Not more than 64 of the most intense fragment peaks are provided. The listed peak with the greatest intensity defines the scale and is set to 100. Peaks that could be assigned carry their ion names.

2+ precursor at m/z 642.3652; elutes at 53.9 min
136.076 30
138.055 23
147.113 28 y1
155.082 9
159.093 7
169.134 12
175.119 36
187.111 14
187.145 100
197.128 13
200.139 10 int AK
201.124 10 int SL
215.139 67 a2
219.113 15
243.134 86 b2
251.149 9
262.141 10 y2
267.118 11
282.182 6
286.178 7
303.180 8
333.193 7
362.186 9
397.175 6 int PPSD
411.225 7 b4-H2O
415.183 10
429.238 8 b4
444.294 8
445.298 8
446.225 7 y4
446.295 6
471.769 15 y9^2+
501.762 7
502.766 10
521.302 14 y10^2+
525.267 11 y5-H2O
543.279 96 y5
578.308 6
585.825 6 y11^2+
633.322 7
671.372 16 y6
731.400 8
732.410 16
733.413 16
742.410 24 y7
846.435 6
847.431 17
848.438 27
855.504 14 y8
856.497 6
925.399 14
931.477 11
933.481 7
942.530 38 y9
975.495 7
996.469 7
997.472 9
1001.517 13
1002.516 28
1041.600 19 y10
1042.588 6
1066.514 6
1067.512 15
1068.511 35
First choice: LEVSLAKPPSDK
Confidence: confident
Modifications: none | Molecular formula: C57H98N14O19 | Observed mass: 1282.716 Da | Residues whose order the peaks leave open: P9-S10

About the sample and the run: The sample was sourced from Bombyx mori. Recorded for this sample: material: whole animal; time: pupa, day 3 post-pupation; stage: pupa. The protein sample was treated with trypsin for digestion. MS/MS on Orbitrap Exploris 480, fragmentation by HCD.